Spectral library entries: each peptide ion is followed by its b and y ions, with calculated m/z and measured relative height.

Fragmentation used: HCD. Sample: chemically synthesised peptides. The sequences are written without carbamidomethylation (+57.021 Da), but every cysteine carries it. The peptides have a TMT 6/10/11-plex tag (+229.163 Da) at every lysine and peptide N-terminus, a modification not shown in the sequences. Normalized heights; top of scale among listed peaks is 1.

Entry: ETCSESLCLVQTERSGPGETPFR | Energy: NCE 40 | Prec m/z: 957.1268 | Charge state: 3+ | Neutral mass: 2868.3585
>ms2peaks
	(923.398, 1.000) <b(6)>
	(175.119, 0.985) <y(1)>
	(520.288, 0.855) <y(4)>
	(836.366, 0.797) <b(5)>
	(359.213, 0.768) <b(1)>
	(1036.482, 0.667) <b(7)>
	(947.458, 0.652) <y(9)>
	(402.206, 0.638) <y(7)^2+>
	(1196.512, 0.493) <b(8)>
	(419.240, 0.464) <y(3)>
	(620.291, 0.435) <b(3)>
	(460.260, 0.406) <b(2)>
	(860.426, 0.362) <y(8)>
	(552.283, 0.304) <y(10)^2+>
	(803.405, 0.304) <y(7)>
	(1256.084, 0.261) <y(22)^2+>
	(707.323, 0.232) <b(4)>
	(1205.560, 0.232) <y(21)^2+>
	(1017.507, 0.217) <y(18)^2+>
	(1408.665, 0.188) <b(10)>
	(1125.545, 0.174) <y(20)^2+>
	(1309.597, 0.174) <b(9)>
	(1175.546, 0.159) <b(19)^2+>
	(1226.070, 0.130) <b(20)^2+>
	(1274.596, 0.130) <b(21)^2+>
	(961.961, 0.116) <b(14)^2+>
	(917.449, 0.101) <y(16)^2+>
	(667.328, 0.087) <y(12)^2+>
$$$$

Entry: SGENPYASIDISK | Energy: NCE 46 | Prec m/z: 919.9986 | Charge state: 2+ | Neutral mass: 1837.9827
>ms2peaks
	(617.309, 1.000) <b(4)>
	(503.266, 0.780) <b(3)>
	(463.308, 0.400) <y(2)>
	(317.202, 0.390) <b(1)>
	(374.224, 0.350) <b(2)>
	(376.276, 0.320) <y(1)>
	(576.392, 0.250) <y(3)>
	(714.362, 0.180) <b(5)>
	(877.425, 0.140) <b(6)>
	(691.419, 0.090) <y(4)>
	(948.462, 0.070) <b(7)>
	(891.535, 0.040) <y(6)>
	(804.503, 0.030) <y(5)>
	(962.572, 0.030) <y(7)>
	(1035.495, 0.030) <b(8)>
	(1263.605, 0.020) <b(10)>
	(1222.688, 0.010) <y(9)>
$$$$

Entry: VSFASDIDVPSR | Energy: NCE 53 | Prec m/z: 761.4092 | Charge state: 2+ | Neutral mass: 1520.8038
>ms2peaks
	(175.119, 1.000) <y(1)>
	(458.272, 0.890) <y(4)>
	(329.239, 0.540) <b(1)>
	(416.271, 0.530) <b(2)>
	(359.204, 0.410) <y(3)>
	(563.339, 0.270) <b(3)>
	(836.435, 0.270) <b(6)>
	(262.151, 0.130) <y(2)>
	(634.376, 0.120) <b(4)>
	(686.383, 0.060) <y(6)>
	(721.408, 0.060) <b(5)>
	(573.299, 0.030) <y(5)>
	(1064.546, 0.030) <b(8)>
$$$$

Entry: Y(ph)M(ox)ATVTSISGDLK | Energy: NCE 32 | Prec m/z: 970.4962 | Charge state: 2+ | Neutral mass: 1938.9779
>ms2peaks
	(489.360, 1.000) <y(2)>
	(376.276, 0.390) <y(1)>
	(1049.604, 0.330) <y(8)>
	(748.440, 0.310) <y(5)>
	(948.556, 0.220) <y(7)>
	(473.200, 0.210) <b(1)>
	(661.408, 0.160) <y(4)>
	(1451.633, 0.160) <b(11)>
	(891.388, 0.130) <b(5)>
	(1148.672, 0.130) <y(9)>
	(861.524, 0.100) <y(6)>
	(620.235, 0.090) <b(2)>
	(1249.720, 0.080) <y(10)>
	(1320.757, 0.080) <y(11)>
	(604.387, 0.060) <y(3)>
	(691.272, 0.060) <b(3)>
	(792.320, 0.060) <b(4)>
	(992.436, 0.040) <b(6)>
	(1467.793, 0.030) <y(12)>
	(1564.717, 0.030) <b(12)>
	(1192.552, 0.020) <b(8)>
$$$$

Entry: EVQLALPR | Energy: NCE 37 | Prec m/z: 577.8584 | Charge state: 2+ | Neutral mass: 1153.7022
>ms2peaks
	(770.461, 1.000) <b(5)>
	(586.340, 0.680) <b(3)>
	(699.424, 0.560) <b(4)>
	(359.213, 0.400) <b(1)>
	(796.504, 0.380) <y(7)>
	(883.545, 0.350) <b(6)>
	(272.172, 0.300) <y(2)>
	(175.119, 0.270) <y(1)>
	(458.281, 0.250) <b(2)>
	(697.436, 0.160) <y(6)>
	(569.377, 0.130) <y(5)>
	(456.293, 0.100) <y(4)>
	(385.256, 0.070) <y(3)>
$$$$

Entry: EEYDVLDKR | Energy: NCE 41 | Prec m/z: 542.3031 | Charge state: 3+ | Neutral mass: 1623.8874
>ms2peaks
	(266.692, 1.000) <y(2)^2+>
	(766.346, 0.580) <b(4)>
	(430.282, 0.270) <y(5)^2+>
	(488.255, 0.210) <b(2)>
	(175.119, 0.190) <y(1)>
	(359.213, 0.120) <b(1)>
	(1093.525, 0.100) <b(7)>
	(651.319, 0.090) <b(3)>
	(865.414, 0.090) <b(5)>
	(532.377, 0.080) <y(2)>
	(324.206, 0.040) <y(3)^2+>
	(569.327, 0.030) <y(7)^2+>
	(633.848, 0.030) <y(8)^2+>
	(760.488, 0.020) <y(4)>
	(978.498, 0.020) <b(6)>
	(380.748, 0.010) <y(4)^2+>
	(487.795, 0.010) <y(6)^2+>
	(647.404, 0.010) <y(3)>
	(859.556, 0.010) <y(5)>
	(974.583, 0.010) <y(6)>
$$$$

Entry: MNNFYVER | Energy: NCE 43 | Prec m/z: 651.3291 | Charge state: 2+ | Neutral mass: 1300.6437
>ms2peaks
	(175.119, 1.000) <y(1)>
	(589.297, 0.670) <b(3)>
	(736.365, 0.350) <b(4)>
	(475.254, 0.240) <b(2)>
	(361.211, 0.220) <b(1)>
	(899.428, 0.110) <b(5)>
	(304.162, 0.100) <y(2)>
	(403.230, 0.070) <y(3)>
	(566.293, 0.060) <y(4)>
	(713.362, 0.050) <y(5)>
	(941.448, 0.040) <y(7)>
	(827.405, 0.030) <y(6)>
	(998.497, 0.010) <b(6)>
$$$$

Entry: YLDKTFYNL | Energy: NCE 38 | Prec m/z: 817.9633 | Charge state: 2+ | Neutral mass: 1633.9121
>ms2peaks
	(621.345, 1.000) <b(3)>
	(613.863, 0.690) <b(6)^2+>
	(393.234, 0.580) <b(1)>
	(752.416, 0.550) <b(8)^2+>
	(540.329, 0.520) <b(5)^2+>
	(695.395, 0.400) <b(7)^2+>
	(1014.582, 0.270) <y(6)>
	(506.318, 0.250) <b(2)>
	(489.805, 0.200) <b(4)^2+>
	(1242.693, 0.140) <y(8)>
	(1129.609, 0.120) <y(7)>
	(246.145, 0.070) <y(2)>
	(978.602, 0.040) <b(4)>
	(1226.719, 0.040) <b(6)>
	(409.208, 0.020) <y(3)>
	(1079.650, 0.020) <b(5)>
$$$$

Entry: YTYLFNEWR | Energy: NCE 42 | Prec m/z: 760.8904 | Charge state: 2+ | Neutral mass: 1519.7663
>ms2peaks
	(361.198, 1.000) <y(2)>
	(175.119, 0.740) <y(1)>
	(657.345, 0.570) <b(3)>
	(770.429, 0.450) <b(4)>
	(494.281, 0.440) <b(2)>
	(393.234, 0.420) <b(1)>
	(917.497, 0.140) <b(5)>
	(1031.540, 0.100) <b(6)>
	(1128.547, 0.100) <y(8)>
	(1027.500, 0.080) <y(7)>
	(751.352, 0.070) <y(5)>
	(604.284, 0.060) <y(4)>
	(864.436, 0.060) <y(6)>
	(490.241, 0.050) <y(3)>
	(1160.583, 0.050) <b(7)>
$$$$

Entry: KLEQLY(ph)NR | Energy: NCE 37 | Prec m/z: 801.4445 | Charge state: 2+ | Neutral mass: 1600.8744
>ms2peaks
	(175.119, 1.000) <y(1)>
	(587.428, 0.840) <b(1)>
	(829.555, 0.490) <b(3)>
	(535.852, 0.460) <b(5)^2+>
	(479.310, 0.440) <b(4)^2+>
	(1427.770, 0.390) <b(7)>
	(1015.461, 0.350) <y(7)>
	(700.512, 0.310) <b(2)>
	(714.389, 0.300) <b(7)^2+>
	(657.367, 0.270) <b(6)^2+>
	(957.613, 0.260) <b(4)>
	(289.162, 0.220) <y(2)>
	(532.192, 0.200) <y(3)>
	(645.276, 0.190) <y(4)>
	(1070.697, 0.170) <b(5)>
	(773.334, 0.120) <y(5)>
	(902.377, 0.120) <y(6)>
	(1313.727, 0.060) <b(6)>
$$$$